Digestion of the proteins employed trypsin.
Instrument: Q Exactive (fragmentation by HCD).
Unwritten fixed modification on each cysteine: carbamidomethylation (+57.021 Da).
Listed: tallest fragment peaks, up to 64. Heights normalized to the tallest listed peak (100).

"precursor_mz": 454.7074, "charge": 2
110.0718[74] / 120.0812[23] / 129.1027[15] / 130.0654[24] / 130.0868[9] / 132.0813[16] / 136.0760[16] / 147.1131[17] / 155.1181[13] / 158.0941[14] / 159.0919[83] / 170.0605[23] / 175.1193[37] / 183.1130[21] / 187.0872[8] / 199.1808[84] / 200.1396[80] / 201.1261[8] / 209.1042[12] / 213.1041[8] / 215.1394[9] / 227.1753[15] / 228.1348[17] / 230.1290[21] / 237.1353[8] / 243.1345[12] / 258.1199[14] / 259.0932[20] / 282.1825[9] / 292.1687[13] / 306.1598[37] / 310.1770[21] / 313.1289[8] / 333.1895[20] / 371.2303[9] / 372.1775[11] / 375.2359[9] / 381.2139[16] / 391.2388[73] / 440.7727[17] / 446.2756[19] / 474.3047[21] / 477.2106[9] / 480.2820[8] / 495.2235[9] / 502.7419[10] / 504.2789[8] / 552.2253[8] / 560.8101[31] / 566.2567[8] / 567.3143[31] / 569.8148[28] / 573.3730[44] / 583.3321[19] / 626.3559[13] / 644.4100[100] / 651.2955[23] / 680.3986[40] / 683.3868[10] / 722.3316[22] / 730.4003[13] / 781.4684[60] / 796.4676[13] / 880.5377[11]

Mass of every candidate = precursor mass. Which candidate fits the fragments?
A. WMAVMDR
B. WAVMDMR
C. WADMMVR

The answer is B. Matched b and y ions: 2 for A, 6 for B and 4 for C.

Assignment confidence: confident
Labelled peaks:
- y1-NH3, 158.0941
- imm(W), 159.0919
- y1, 175.1193
- a2, 230.1290
- b2, 258.1199
- y2, 306.1598
- y4, 552.2253
- y5, 651.2955
- y6, 722.3316
Further peaks fit a co-eluting peptide: LIEEVHAVVTVR, charge 3, m/z 455.60; its peaks: b2 227.1753, y3 375.2359, y4 474.3047, y5 573.3730, y6 644.4100, y7 781.4684, y8 880.5377